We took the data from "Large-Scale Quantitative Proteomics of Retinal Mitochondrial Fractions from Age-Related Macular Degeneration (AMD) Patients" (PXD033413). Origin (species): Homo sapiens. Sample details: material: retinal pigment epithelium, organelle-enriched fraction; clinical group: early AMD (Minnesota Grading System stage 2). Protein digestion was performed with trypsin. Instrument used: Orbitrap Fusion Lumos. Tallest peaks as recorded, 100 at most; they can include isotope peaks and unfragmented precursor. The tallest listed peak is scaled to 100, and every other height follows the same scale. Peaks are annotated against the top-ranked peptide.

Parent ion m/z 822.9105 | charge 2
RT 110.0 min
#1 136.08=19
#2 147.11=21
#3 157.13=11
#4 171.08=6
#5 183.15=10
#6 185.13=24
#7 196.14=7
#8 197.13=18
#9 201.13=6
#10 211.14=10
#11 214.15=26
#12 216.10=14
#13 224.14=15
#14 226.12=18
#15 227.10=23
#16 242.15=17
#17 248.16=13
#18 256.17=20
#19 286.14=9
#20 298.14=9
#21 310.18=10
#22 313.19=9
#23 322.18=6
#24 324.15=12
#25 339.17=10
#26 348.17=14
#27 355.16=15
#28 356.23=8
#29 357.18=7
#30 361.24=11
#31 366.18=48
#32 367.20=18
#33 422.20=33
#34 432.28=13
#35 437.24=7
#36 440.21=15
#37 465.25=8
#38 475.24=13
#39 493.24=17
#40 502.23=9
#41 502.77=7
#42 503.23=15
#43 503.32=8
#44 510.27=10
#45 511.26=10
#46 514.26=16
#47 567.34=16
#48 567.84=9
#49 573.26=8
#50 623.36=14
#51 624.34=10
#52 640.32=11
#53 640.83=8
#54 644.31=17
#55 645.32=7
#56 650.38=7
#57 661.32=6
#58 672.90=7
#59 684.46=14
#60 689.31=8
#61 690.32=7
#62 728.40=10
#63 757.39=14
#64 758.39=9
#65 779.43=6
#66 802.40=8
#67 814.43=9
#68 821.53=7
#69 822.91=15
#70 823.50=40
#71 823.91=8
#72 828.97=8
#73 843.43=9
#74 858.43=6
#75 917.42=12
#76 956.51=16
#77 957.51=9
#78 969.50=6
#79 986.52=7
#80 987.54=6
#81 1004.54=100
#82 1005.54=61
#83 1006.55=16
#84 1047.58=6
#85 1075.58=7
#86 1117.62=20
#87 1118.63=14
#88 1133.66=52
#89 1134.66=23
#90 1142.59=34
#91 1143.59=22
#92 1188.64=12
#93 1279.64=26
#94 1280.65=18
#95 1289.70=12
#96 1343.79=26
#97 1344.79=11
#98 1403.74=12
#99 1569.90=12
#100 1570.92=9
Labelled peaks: 136.08 is Imm-Y, 147.11 is y1, 201.13 is a2, 310.18 is y2, 348.17 is b3-H2O, 366.18 is b3, 367.20 is y3, 475.24 is a4, 503.23 is b4, 514.26 is y4, 640.32 is y10 2+, 640.83 is y10 2+ iso1, 661.32 is a5, 689.31 is b5, 728.40 is y6, 802.40 is b6, 822.91 is p 2+, 843.43 is y7, 917.42 is b7, 956.51 is y8, 957.51 is y8 iso1, 1142.59 is y9, 1143.59 is y9 iso1, 1279.64 is y10, 1280.65 is y10 iso1
Best hit: DLHHWIDLTFGYK (0.99)
Formula: C79H109N19O20
Theoretical neutral mass: 1643.8096 Da
Protein match: WD repeat-containing protein 81 (WDR81, Q562E7)
Protein positions: 540-552
Stretches of unproven order: D1-H3, L8-T9
Probably co-isolated: IAAAGLDVTSPEPLPTNHPLLTLK (3+), giving 185.13 is b2, 256.17 is b3, 361.24 is y3, 684.46 is y6, 1133.66 is y10, 1569.90 is y14